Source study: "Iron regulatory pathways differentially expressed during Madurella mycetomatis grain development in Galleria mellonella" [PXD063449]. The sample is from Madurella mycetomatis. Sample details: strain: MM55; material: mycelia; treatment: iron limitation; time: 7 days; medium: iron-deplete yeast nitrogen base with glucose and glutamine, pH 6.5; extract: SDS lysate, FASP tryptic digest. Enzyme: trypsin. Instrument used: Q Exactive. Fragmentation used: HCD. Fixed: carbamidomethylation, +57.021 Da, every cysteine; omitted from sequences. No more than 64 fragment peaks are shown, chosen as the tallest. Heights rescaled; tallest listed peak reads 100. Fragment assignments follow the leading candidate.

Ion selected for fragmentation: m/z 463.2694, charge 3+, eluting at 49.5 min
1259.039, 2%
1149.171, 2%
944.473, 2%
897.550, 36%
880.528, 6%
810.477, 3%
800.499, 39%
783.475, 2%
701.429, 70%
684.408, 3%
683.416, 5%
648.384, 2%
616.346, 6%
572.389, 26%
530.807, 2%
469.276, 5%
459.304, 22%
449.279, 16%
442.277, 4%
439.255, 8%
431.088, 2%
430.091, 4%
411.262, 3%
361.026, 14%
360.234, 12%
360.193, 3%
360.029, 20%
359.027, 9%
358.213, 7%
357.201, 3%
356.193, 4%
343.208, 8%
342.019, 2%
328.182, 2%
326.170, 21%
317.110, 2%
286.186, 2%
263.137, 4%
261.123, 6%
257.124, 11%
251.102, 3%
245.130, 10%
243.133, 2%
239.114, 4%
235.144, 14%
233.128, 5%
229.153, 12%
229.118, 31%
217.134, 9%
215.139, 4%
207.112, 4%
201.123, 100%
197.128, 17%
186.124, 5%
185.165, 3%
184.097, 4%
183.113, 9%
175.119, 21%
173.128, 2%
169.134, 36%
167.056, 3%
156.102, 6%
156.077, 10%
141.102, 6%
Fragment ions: 169.134 (int. PV-CO) | 175.119 (y1) | 186.124 (int. GK) | 197.128 (int. PV) | 201.123 (a2) | 215.139 (int. EI-CO) | 229.118 (b2) | 233.128 (int. YP-CO) | 235.144 (int. VY-CO) | 243.133 (int. EI) | 261.123 (int. YP) | 263.137 (int. VY) | 286.186 (y2-NH3) | 326.170 (int. PVE) | 343.208 (y3-NH3) | 360.193 (int. VYP) | 360.234 (y3) | 439.255 (int. PVEI) | 442.277 (y4-NH3) | 449.279 (y8++) | 459.304 (y4) | 530.807 (y9++) | 572.389 (y5) | 683.416 (y6-H2O) | 684.408 (y6-NH3) | 701.429 (y6) | 783.475 (y7-NH3) | 800.499 (y7) | 880.528 (y8-NH3) | 897.550 (y8)
Top hit: DLVYPVEIVGKR
Conf.: 99%
Chemical formula: C64H106N16O18
Explained intensity: 74%
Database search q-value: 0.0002
Protein: 40S ribosomal protein S7 (MMYC01_201837, A0A175WDV5)
Residues: 138-149
Protein's organism: Madurella mycetomatis
Observed mass: 1386.786 Da